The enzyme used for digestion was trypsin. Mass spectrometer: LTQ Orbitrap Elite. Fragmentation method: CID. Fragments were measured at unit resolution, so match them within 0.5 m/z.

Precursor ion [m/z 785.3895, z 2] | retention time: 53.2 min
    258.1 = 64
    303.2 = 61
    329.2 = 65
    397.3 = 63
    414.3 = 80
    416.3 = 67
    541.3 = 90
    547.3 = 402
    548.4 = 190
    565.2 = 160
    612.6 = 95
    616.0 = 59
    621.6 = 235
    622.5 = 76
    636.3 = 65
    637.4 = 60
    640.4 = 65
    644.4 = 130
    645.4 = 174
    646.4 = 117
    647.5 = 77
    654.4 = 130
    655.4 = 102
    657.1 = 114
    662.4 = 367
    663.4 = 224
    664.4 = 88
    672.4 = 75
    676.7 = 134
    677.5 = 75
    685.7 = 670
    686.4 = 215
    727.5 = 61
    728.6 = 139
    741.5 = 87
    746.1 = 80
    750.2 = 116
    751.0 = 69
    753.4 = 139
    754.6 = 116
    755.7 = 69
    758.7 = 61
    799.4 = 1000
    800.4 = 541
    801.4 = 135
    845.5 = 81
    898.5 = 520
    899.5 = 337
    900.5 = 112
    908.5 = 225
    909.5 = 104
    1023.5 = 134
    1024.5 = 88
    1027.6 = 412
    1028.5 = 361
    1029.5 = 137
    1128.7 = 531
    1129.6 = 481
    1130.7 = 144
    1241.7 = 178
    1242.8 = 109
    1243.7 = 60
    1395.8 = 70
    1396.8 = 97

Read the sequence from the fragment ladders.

The precursor at m/z 785.3895, charge 2+, has a neutral mass of 1568.764 Da.

y series (read from the C-terminus; start 19.018, water plus a proton):
y2 303.2: +284.2 = perhaps F + H, or H + M(+15.99), or K/Q + R (order unknown)
y3 416.3: +113.1 = L/I
y4 547.3: +131.0 = M
y5 662.4: +115.1 = D
y6 799.4: +137.0 = H
y7 898.5: +99.1 = V
y8 1027.6: +129.1 = E
y9 1128.7: +101.1 = T
y10 1241.7: +113.0 = L/I
Interval from the last y ion to the full peptide (MH+): 328.1 = an unread stretch

b ladder (N-terminus first), start = proton (1.007):
b ion 258.1: +257.1 = perhaps A + W, or C(+57.02) + P, or E + K/Q, or R + T (order unknown)
b ion 329.2: +71.1 = A
b ion 672.4: +343.2 = an unread stretch
b ion 908.5: +236.1 = perhaps H + V (order unknown)
b ion 1023.5: +115.0 = D
b ion 1395.8: +372.3 = a mass that would fit W + W
Delta mass, final b ion to full peptide (MH+ minus water): 156.0 = R

Given the precursor mass, the b ion at 1395.8 and the y ion at 303.2 break bonds that are 128.2 apart: K/Q

What the steps support is [gap 257.1]ALTEVHDML(K/Q)R; they leave the rest open. L = Leu or Ile.

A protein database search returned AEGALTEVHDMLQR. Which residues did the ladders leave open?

257.1: AEG, 257.101 by calculation
Its calculated mass is 1568.762 Da, and the precursor gives 1568.764.

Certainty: almost certain
Assigned peaks:
799.4 y(6)
685.7 y(12)++
800.4 y(6) 13C
1128.7 y(9)
898.5 y(7)
1129.6 y(9) 13C
1027.6 y(8)
547.3 y(4)
662.4 y(5)
899.5 y(7) 13C
621.6 y(10)++
908.5 b(9)
548.4 y(4) 13C
1241.7 y(10)
645.4 y(5)-NH3
565.2 y(9)++
753.4 b(8)-H2O
1023.5 b(10)
644.4 y(5)-H2O or a(7)
654.4 b(7)-H2O
750.2 y(13)++
657.1 y(11)++
1242.8 y(10) 13C
909.5 b(9) 13C
1024.5 b(10) 13C
414.3 a(5)
672.4 b(7)
1395.8 b(13)
416.3 y(3)
329.2 b(4)
258.1 b(3)
303.2 y(2)